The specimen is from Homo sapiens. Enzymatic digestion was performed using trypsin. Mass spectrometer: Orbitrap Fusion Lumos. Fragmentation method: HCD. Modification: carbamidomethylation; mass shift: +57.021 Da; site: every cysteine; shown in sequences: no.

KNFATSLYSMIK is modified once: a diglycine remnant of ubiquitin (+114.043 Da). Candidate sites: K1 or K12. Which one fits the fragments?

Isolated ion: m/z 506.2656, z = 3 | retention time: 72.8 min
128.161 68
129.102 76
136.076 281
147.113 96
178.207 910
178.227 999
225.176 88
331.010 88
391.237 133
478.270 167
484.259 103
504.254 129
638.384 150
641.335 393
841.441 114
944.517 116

With the modification on K1 there is a fit to y3 at 391.237, y4 at 478.270 and y5 at 641.335; with it on K12 there is not. The peptide is K[+114.0429]NFATSLYSMIK, with the modification on K1.

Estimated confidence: near certain
Annotation:
129.102,y1-18
136.076,Imm-Y
147.113,y1
391.237,y3
478.270,y4
504.254,b3
641.335,y5
841.441,y7